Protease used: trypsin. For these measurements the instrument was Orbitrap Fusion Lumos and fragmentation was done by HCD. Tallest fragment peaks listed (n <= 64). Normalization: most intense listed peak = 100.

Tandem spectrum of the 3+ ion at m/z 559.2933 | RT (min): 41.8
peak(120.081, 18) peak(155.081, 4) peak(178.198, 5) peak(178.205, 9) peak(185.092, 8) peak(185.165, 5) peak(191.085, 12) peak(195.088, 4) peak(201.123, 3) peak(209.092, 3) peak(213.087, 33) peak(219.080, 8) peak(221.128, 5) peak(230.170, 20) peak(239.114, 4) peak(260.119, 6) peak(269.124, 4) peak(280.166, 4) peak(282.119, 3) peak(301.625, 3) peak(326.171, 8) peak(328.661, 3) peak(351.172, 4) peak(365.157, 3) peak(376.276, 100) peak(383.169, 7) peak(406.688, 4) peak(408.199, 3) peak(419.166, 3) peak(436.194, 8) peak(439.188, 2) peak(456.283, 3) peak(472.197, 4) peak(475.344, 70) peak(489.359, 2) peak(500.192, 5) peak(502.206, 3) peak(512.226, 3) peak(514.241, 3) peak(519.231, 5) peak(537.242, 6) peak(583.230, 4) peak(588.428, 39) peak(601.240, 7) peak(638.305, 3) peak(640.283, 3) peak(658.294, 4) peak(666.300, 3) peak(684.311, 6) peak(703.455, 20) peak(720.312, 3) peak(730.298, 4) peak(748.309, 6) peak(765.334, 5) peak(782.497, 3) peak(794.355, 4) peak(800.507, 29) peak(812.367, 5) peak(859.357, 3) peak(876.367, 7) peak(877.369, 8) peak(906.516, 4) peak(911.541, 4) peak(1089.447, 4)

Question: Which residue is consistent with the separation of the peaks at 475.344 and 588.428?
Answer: The difference is 113.084, which corresponds to leucine or isoleucine (L/I), residue mass 113.084.

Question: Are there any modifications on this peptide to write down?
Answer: Yes. Present: oxidation on M1 and a TMT 6/10/11-plex tag on K13.

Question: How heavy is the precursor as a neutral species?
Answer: Neutral mass = 3 × (m/z − 1.00728) = 1674.858 Da.

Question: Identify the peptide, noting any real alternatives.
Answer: M(ox)ASGHTFQPDLVK(tmt)
Estimated confidence: 0.99

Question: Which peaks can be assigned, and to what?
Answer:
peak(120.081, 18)[F immonium] peak(155.081, 4)[b2-CH4SO] peak(178.198, 5)[?] peak(178.205, 9)[?] peak(185.092, 8)[int PD-CO] peak(185.165, 5)[?] peak(191.085, 12)[a2] peak(195.088, 4)[int GH] peak(201.123, 3)[?] peak(209.092, 3)[?] peak(213.087, 33)[int PD] peak(219.080, 8)[b2] peak(221.128, 5)[?] peak(230.170, 20)[intact tag] peak(239.114, 4)[int HT] peak(260.119, 6)[?] peak(269.124, 4)[?] peak(280.166, 4)[?] peak(282.119, 3)[int SGH] peak(301.625, 3)[?] peak(326.171, 8)[int PDL] peak(328.661, 3)[?] peak(351.172, 4)[?] peak(365.157, 3)[?] peak(376.276, 100)[y1] peak(383.169, 7)[int SGHT] peak(406.688, 4)[?] peak(408.199, 3)[?] peak(419.166, 3)[?] peak(436.194, 8)[b5-CH4SO] peak(439.188, 2)[?] peak(456.283, 3)[?] peak(472.197, 4)[a5] peak(475.344, 70)[y2] peak(489.359, 2)[?] peak(500.192, 5)[b5] peak(502.206, 3)[?] peak(512.226, 3)[?] peak(514.241, 3)[int HTFQ] peak(519.231, 5)[?] peak(537.242, 6)[b6-CH4SO] peak(583.230, 4)[b6-H2O] peak(588.428, 39)[y3] peak(601.240, 7)[b6] peak(638.305, 3)[?] peak(640.283, 3)[?] peak(658.294, 4)[?] peak(666.300, 3)[?] peak(684.311, 6)[b7-CH4SO] peak(703.455, 20)[y4] peak(720.312, 3)[a7] peak(730.298, 4)[b7-H2O] peak(748.309, 6)[b7] peak(765.334, 5)[?] peak(782.497, 3)[y5-H2O] peak(794.355, 4)[?] peak(800.507, 29)[y5] peak(812.367, 5)[b8-CH4SO] peak(859.357, 3)[?] peak(876.367, 7)[b8] peak(877.369, 8)[b8 isotope] peak(906.516, 4)[?] peak(911.541, 4)[y6-NH3] peak(1089.447, 4)[?]